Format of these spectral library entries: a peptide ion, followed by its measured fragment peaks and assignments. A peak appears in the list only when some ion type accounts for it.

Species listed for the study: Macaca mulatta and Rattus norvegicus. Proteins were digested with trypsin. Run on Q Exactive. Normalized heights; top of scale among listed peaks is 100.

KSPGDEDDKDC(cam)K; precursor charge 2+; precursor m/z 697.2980
129.102 (100.0) y1-H2O,
1178.457 (54.8) y10,
589.734 (46.6) y10++,
307.143 (43.4) y2,
216.134 (14.0) b2,
1081.406 (11.0) y9,
550.255 (9.2) y4,
1265.481 (8.9) y11,
665.286 (8.6) y5,
580.733 (8.5) y10-H2O++,
198.123 (8.0) b2-H2O,
422.167 (7.3) y3
Confidence: firm, 99%

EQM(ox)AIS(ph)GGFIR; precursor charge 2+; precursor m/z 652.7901
387.132 (100.0) b3-H2O,
731.416 (93.7) y7-H3PO4,
802.452 (84.5) y8-H3PO4,
618.333 (78.7) y6-H3PO4,
120.081 (53.9) imm. F,
240.097 (49.9) b2-H2O,
175.118 (38.5) y1,
549.312 (29.7) y5,
102.055 (25.5) a1,
716.309 (25.1) y6,
458.166 (20.4) b4-H2O,
949.492 (19.5) y9-H3PO4,
258.108 (18.4) b2,
219.079 (12.6) int M(ox)A,
288.201 (11.4) y2,
191.084 (10.6) int M(ox)A-CO,
101.071 (9.4) imm. Q
Confidence: firm, 99%

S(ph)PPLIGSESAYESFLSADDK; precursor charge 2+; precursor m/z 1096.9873
264.132 (100.0) b3-H3PO4,
1605.681 (71.5) y15,
377.214 (65.3) b4-H3PO4,
490.298 (50.2) b5-H3PO4,
535.231 (34.2) y5,
1718.766 (28.0) y16,
1831.845 (24.6) y17,
882.413 (23.3) y8,
1332.586 (20.5) y12,
167.080 (19.8) b2-H3PO4,
447.196 (18.7) a4,
648.315 (18.6) y6,
1548.658 (16.6) y14,
547.320 (16.4) b6-H3PO4,
1174.518 (15.3) y10,
262.138 (15.0) y2,
1011.454 (14.2) y9,
1013.477 (13.1) y19++,
795.383 (12.5) y7,
1928.907 (12.1) y18,
377.164 (11.3) y3,
1461.625 (10.2) y13,
1245.555 (10.1) y11,
211.142 (9.9) int PL,
1048.487 (8.4) precursor-H3PO4++ isotope,
183.148 (8.2) int PL-CO,
1587.668 (7.6) y15-H2O,
475.190 (7.4) b4,
362.107 (7.1) b3,
763.391 (6.7) b8-H3PO4,
1047.991 (5.8) precursor-H3PO4++,
921.460 (4.9) b10-H3PO4,
421.278 (4.6) int PPLI
Confidence: firm, 99%

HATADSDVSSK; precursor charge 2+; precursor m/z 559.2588
129.102 (100.0) y1-H2O,
110.071 (28.7) imm. H,
209.103 (27.1) b2,
84.081 (22.3) imm. K-NH3,
147.112 (16.1) y1,
181.108 (11.4) a2,
909.411 (10.8) y9,
234.144 (7.4) y2,
550.250 (7.3) precursor-H2O++,
321.176 (6.7) y3,
698.275 (6.5) b7,
420.245 (5.8) y4,
130.086 (5.6) y1-NH3,
622.302 (4.1) y6
Confidence: firm, 99%